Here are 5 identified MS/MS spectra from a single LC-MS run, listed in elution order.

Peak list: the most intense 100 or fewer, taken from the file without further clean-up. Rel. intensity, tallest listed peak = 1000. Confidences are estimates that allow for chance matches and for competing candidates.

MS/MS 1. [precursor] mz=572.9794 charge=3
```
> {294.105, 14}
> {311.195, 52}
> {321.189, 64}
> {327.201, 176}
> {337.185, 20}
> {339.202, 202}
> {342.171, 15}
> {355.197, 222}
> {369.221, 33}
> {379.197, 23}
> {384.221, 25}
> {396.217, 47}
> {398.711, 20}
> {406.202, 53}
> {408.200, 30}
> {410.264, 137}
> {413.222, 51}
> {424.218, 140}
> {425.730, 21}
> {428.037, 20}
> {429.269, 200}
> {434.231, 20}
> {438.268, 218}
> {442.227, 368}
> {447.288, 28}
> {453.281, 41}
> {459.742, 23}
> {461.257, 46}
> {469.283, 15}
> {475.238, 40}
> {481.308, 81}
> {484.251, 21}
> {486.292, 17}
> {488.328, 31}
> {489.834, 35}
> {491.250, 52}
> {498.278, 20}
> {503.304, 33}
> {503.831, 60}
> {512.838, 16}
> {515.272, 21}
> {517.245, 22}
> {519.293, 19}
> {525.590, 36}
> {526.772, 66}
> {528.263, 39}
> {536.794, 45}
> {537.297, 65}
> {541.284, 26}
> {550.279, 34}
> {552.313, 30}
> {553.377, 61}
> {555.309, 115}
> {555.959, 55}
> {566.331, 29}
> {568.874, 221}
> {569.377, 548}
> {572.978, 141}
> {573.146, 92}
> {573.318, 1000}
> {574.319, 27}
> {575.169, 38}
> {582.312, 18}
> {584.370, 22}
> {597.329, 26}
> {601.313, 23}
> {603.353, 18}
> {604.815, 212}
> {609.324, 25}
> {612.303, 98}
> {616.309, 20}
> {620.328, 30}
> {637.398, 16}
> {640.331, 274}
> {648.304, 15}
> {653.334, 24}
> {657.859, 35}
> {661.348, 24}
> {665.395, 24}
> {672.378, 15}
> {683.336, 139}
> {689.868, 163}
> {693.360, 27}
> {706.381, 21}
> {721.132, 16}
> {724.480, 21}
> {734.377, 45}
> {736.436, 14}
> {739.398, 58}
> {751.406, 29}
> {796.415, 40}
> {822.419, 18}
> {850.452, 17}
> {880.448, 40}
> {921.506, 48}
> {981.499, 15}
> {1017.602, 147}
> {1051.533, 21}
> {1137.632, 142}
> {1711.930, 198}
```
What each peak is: y12 2+ 640.331, b4 438.268, y11 2+ 604.815, b3 339.202, int(VVAG) 327.201, y13 2+ 689.868, precursor 3+ 572.978, y5 683.336, y4 612.303, y9 2+ 526.772, b3-H2O 321.189, y14 2+ 739.398, y8 2+ 491.250, b10 921.506, b10 2+ 461.257, y3 475.238, y6 796.415, int(AHRY) 528.263, b6 566.331, b7 665.395, y7 2+ 434.231, y6 2+ 398.711, a7 637.398, y8 981.499, y5 2+ 342.171, b8 736.436
Suggested sequence: [-17.0265]-QKVVAGVANALAHRYH, 99%
Calculated mass: 1715.9220 Da

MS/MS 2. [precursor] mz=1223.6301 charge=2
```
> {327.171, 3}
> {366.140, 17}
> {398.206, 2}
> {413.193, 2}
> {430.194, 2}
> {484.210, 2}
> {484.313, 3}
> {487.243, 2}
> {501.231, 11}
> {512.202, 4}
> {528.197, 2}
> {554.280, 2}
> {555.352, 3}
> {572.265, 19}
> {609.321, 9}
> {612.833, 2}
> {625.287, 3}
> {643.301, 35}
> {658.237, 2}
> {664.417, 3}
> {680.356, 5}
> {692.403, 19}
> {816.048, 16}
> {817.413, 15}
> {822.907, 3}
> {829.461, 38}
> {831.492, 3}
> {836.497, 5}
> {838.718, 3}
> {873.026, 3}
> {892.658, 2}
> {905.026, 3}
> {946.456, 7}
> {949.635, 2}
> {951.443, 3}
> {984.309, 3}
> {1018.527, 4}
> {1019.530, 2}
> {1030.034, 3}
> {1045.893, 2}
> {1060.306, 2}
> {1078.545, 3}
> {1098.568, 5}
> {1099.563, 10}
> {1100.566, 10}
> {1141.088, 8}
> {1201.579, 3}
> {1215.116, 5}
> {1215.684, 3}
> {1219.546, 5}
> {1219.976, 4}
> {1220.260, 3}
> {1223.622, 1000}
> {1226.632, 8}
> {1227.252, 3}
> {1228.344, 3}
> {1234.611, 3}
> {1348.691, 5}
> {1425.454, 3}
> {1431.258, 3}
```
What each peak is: precursor 2+ 1223.622, b8 829.461, b7 692.403, y7 817.413, y5 609.321, b22 2+ 1141.088, y17 2+ 946.456, b11 1098.568, y6 680.356, precursor-NH3 2+ 1215.116, y12 1348.691, b5 484.313, a7 664.417, b6 555.352
Suggested sequence: LVTVAAHHPGDFTPSVHASLDKF, 90%
Calculated mass: 2445.2441 Da

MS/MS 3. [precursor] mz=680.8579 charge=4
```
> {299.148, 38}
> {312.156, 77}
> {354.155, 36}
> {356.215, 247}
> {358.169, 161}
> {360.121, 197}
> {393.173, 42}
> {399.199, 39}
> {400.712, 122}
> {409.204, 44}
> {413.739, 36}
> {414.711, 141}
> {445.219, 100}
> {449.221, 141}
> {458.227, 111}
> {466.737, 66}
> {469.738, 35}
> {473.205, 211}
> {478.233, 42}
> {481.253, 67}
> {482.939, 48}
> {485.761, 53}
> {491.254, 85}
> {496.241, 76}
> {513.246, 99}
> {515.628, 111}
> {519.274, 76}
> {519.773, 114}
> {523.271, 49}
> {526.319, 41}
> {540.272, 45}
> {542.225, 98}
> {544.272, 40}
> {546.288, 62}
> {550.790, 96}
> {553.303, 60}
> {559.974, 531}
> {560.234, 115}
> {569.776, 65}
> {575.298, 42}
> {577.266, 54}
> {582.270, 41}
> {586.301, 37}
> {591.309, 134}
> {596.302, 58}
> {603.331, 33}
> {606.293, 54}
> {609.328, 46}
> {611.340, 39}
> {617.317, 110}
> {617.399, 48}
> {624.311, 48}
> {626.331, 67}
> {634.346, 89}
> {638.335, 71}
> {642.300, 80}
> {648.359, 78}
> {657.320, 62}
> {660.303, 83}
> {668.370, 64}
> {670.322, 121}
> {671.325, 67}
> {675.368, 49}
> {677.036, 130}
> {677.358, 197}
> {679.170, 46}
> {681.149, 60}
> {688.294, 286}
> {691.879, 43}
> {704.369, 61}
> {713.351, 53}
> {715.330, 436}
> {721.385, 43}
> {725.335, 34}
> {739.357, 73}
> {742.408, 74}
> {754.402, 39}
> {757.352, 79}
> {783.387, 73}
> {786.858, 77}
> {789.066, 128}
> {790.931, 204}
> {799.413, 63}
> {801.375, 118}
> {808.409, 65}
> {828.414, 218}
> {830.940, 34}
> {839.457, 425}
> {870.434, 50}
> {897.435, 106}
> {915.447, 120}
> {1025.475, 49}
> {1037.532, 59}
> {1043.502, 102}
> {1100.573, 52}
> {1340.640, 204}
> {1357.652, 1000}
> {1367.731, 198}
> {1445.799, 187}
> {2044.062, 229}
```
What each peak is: y15 3+ 559.974, b6 715.330, y15 2+ 839.457, int(PM[+15.9949]DLSQ) 688.294, b3 356.215, b7 828.414, int(IPM[+15.9949]D) 473.205, y14 2+ 790.931, int(PM[+15.9949]D) 360.121, y21 3+ 789.066, b8 915.447, int(PM[+15.9949]DLS) 560.234, b8-H2O 897.435, b9 1043.502, y13 2+ 742.408, y11-H2O 2+ 626.331, y7-NH3 808.409, y12 2+ 691.879, y15-NH3 2+ 830.940
Suggested sequence: IEIPM[+15.9949]DLSQPPTITKQSVKDHIVD, 90%
Calculated mass: 2719.4102 Da

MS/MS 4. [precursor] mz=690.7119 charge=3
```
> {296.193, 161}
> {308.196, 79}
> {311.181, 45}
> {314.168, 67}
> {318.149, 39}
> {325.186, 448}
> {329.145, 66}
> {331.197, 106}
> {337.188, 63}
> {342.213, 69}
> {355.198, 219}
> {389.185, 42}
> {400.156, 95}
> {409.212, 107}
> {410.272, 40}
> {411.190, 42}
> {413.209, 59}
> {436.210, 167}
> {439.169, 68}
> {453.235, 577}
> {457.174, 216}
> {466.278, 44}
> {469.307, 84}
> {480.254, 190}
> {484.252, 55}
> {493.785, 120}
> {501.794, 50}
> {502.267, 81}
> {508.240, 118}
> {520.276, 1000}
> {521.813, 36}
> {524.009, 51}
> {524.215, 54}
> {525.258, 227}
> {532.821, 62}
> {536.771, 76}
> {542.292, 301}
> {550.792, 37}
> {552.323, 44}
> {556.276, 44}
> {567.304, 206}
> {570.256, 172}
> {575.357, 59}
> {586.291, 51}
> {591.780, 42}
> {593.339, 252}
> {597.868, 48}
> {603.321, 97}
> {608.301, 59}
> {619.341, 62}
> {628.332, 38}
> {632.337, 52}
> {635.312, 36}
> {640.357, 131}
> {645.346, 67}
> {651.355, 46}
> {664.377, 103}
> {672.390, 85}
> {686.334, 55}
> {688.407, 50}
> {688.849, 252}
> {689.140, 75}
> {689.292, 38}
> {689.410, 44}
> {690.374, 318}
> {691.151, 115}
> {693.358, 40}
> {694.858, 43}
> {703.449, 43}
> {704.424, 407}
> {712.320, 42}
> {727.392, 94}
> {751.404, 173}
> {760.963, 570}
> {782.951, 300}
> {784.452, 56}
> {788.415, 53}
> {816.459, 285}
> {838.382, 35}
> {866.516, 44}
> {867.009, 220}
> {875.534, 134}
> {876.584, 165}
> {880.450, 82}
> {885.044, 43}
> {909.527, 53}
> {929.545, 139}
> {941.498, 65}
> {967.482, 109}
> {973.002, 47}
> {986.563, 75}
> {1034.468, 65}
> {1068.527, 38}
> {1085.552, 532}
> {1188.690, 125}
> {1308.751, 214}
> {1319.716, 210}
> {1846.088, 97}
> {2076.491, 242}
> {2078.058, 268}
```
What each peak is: y5 593.339, b13 1319.716, y4 480.254, y7 751.404, y9 967.482, y3 409.212, y6 664.377, y8 880.450, b3 308.196, b6 575.357, b10 2+ 501.794, b13-H2O 2+ 651.355, b9 2+ 466.278, b11 2+ 552.323, b7 703.449, y10 1068.527
Suggested sequence: PPIPVAKIDATSESALASRF, 90%
Calculated mass: 2069.1157 Da

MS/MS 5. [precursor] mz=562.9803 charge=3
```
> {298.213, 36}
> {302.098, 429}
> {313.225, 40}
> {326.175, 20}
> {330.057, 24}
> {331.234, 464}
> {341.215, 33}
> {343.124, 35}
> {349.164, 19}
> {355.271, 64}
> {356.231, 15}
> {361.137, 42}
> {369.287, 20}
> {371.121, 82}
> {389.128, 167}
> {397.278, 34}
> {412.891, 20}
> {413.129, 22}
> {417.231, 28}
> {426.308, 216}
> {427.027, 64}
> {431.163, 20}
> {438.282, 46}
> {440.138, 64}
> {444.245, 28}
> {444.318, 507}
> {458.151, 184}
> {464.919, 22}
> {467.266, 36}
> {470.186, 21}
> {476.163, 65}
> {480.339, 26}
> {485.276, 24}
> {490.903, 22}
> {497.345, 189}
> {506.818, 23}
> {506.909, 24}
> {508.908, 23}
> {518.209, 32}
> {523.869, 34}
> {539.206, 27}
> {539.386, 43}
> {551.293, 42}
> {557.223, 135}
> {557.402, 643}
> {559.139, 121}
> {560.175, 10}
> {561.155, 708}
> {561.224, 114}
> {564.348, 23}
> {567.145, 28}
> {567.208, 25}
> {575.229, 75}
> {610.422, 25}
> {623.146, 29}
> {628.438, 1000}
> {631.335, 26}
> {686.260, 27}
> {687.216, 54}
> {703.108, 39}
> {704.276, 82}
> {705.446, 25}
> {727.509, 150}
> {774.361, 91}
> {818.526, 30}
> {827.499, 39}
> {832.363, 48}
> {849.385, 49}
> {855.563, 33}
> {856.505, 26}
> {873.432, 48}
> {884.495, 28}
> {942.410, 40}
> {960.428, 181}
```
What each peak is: y6 628.438, y5 557.402, y4 444.318, y3 331.234, b3 302.098, y4-H2O 426.308, b5-H2O 458.151, b9 960.428, b4 389.128, y7 727.509, b6-H2O 557.223, b7 704.276, b4-H2O 371.121, b6 575.229, b5 476.163, int(LLK) 355.271, b8 832.363, a4 361.137, y3-H2O 313.225, b9-H2O 942.410, int(ALL) 298.213, int(VALL) 397.278, y8 855.563, int(SVEK) 444.245, b7-H2O 686.260, int(KQV) 356.231
Suggested sequence: DADSSVEKQVALLKAL, 99%
Calculated mass: 1685.9200 Da

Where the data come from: Sample source (organism): Camelus dromedarius. The sample: run type: fraction series; material: supraoptic nucleus; setting: winter; extract: aqueous 2,5-dihydroxybenzoic acid extract, C18 HPLC fraction. Data were acquired on peptides that had not been treated with a protease. For these measurements the instrument was impact HD.